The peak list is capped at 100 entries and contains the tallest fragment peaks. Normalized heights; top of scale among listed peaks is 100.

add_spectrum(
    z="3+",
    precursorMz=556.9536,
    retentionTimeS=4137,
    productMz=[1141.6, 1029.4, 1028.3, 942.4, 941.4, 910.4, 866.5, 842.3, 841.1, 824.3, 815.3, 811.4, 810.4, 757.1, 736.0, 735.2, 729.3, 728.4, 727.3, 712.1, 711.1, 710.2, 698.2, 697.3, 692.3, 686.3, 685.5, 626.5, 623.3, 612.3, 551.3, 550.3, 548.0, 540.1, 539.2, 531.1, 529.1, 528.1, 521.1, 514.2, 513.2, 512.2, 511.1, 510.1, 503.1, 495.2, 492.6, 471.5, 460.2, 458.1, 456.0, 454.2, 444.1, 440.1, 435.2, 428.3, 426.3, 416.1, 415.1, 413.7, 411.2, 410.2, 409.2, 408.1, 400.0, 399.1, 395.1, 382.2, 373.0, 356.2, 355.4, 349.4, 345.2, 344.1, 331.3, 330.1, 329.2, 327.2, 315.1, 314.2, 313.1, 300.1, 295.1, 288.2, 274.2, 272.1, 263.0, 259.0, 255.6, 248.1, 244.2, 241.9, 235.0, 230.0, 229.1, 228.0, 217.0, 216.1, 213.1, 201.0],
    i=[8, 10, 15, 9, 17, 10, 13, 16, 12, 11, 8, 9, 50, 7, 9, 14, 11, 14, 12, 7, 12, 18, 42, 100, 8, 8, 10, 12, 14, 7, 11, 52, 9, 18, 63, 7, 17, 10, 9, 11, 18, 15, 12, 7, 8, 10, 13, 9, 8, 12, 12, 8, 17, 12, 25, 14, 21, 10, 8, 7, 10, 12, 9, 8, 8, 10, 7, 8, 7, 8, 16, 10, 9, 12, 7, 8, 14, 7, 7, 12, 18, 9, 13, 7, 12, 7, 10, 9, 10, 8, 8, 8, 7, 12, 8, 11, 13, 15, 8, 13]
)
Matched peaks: y2 (288.2), y3 (435.2), y4 (550.3), y5 (697.3), y6 (810.4), y7 (941.4), y7 2+ (471.5), y9 (1141.6), y12 2+ (727.3), b2 (216.1), b3 (313.1), b5 (528.1), b7 (728.4), b3-H2O (295.1), b5-H2O (510.1), y4 isotope (551.3), y5 isotope (698.2), y6 isotope (811.4), y7 isotope (942.4)
Potential peptides:
1. NTPSQLSMLFDFLR: firm, 99%
Molecular formula: C75H117N19O22S
Monoisotopic mass: 1667.8341 Da
Share of listed intensity explained: 32%
From protein: Putative ADP-ribose pyrophosphatase YjhB (yjhB, C0SPC3)
Residues: 186-199
Taxon: Bacillus subtilis
Precursor neutral mass: 1667.839 Da
Order not fixed by the main ion series: N1-T2, S4-Q5, L6-S7, L13-R14

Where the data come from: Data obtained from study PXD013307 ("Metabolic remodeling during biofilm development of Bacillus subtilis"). Taxonomy: Bacillus subtilis subsp. subtilis NCIB 3610 = ATCC 6051 = DSM 10. Experimental condition: strain: NCIB 3610; material: pellicle biofilm cells; time: 28 h. Enzyme used for proteolysis: trypsin. Ions fragmented via HCD. Low-resolution MS/MS; allow 0.5 m/z on fragment masses.